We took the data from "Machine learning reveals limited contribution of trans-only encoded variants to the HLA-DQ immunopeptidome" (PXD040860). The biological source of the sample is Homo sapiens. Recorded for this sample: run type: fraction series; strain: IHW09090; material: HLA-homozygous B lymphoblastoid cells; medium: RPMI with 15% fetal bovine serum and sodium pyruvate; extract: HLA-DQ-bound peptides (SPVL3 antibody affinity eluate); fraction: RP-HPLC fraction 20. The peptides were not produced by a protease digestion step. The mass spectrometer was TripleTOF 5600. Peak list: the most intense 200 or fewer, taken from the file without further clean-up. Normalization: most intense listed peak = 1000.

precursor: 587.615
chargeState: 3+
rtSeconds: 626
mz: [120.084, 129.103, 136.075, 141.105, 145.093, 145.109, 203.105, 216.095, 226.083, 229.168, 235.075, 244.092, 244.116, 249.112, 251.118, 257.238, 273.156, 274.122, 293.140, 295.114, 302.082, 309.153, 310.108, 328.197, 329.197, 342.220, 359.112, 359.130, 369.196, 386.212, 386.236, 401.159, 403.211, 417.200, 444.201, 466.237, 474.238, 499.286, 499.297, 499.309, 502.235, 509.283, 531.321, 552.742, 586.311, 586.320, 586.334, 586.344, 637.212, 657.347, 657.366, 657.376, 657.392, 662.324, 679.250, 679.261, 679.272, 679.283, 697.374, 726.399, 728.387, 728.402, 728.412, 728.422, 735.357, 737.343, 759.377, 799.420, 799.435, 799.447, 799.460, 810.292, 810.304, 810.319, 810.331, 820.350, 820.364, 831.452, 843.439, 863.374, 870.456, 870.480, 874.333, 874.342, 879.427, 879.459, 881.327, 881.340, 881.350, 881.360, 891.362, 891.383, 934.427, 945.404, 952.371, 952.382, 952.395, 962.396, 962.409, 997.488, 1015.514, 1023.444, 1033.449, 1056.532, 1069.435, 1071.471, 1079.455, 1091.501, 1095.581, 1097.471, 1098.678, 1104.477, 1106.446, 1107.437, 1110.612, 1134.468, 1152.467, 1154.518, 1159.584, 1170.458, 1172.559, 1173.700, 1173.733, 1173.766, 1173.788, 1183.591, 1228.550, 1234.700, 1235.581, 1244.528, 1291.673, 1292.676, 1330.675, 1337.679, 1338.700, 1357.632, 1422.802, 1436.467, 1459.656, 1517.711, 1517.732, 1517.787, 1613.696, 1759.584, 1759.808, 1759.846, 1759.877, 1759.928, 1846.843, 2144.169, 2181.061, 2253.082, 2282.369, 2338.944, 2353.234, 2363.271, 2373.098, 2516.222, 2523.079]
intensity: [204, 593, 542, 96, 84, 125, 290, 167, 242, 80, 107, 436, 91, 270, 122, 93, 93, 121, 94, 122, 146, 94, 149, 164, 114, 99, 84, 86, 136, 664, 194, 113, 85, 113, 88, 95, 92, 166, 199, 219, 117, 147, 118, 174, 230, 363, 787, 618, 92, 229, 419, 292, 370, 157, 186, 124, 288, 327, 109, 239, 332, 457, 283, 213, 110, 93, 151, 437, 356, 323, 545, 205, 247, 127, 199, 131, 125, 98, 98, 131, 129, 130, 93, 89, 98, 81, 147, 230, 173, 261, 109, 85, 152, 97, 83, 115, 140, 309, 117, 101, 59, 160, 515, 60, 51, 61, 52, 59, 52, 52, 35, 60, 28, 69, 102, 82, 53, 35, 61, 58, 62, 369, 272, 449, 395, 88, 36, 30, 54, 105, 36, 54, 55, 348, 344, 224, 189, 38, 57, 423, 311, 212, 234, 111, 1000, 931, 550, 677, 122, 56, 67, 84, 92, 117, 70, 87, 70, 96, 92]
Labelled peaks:
mz,ion
386.212,y4
499.297,y5
657.366,y7
728.402,y8
799.447,y9
870.480,y10
1517.732,y16
759.377,y16(2+)
244.092,b2
891.362,b8
962.396,b9
1033.449,b10
1104.477,b11
552.742,b11(2+)
657.347,y14-H2O(2+)
226.083,b2-H2O
874.333,b8-NH3
1244.528,b13-H2O
1357.632,b14-H2O
216.095,a2
Top candidate: NEDARSM(+15.99)AAAAASLGGPR, highly likely
PTMs: oxidation on M7; Chemical formula: C69H117N25O27S; Theoretical neutral mass: 1759.8271 Da; Intensity explained: 18%; Backbone bonds with an ion: 7 of 17; Source protein: Proton-transporting V-type ATPase complex assembly regulator TMEM9 (TMEM9, Q9P0T7); Position in protein: 132-149; Measured neutral mass: 1759.823 Da